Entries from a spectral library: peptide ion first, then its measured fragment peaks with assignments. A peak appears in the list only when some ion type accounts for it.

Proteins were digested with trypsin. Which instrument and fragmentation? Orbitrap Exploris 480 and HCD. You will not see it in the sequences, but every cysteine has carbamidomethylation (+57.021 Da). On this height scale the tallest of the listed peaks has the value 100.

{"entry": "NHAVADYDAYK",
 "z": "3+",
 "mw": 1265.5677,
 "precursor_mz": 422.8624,
 "msms": [[110.071, 18, "imm(H)"], [129.102, 31, "y1-H2O"], [130.086, 19, "y1-NH3"], [136.076, 100, "imm(Y)"], [147.113, 42, "y1"], [187.071, 9, "int AD"], [235.082, 7, "b2-NH3"], [251.102, 10, "int DY-CO"], [252.109, 31, "b2"], [279.097, 6, "int DY"], [310.176, 20, "y2"], [323.145, 43, "b3"], [381.214, 28, "y3"], [405.185, 6, "b4-NH3"], [493.249, 15, "b5"], [496.239, 31, "y4"], [608.279, 28, "b6"], [659.302, 16, "y5"], [774.333, 10, "y6"]]}
Certainty: near certain, 99%

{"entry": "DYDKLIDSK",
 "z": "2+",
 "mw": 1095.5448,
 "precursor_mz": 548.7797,
 "msms": [[129.102, 80, "y1-H2O"], [130.086, 16, "y1-NH3"], [136.076, 24, "imm(Y)"], [147.113, 31, "y1"], [216.134, 15, "y2-H2O"], [234.144, 100, "y2"], [251.102, 59, "a2"], [349.170, 18, "y3"], [491.265, 15, "y8++"], [540.263, 14, "p-NH3++"], [575.340, 17, "y5"], [635.303, 23, "b5"], [703.440, 16, "y6"], [748.386, 15, "b6"], [818.461, 33, "y7"], [863.411, 34, "b7"], [932.442, 41, "b8-H2O"]]}
Certainty: near certain, 99%

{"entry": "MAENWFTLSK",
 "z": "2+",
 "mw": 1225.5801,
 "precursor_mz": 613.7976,
 "msms": [[102.055, 44, "imm(E)"], [104.053, 100, "imm(M)"], [120.081, 46, "imm(F)"], [129.102, 41, "y1-H2O"], [147.113, 38, "y1"], [159.091, 39, "imm(W)"], [175.090, 91, "a2"], [203.085, 62, "b2"], [234.146, 32, "y2"], [448.276, 34, "y4"], [595.343, 36, "y5"], [781.424, 30, "y6"], [895.469, 35, "y7"], [1024.502, 52, "y8"], [1095.546, 60, "y9"]]}
Certainty: near certain, 99%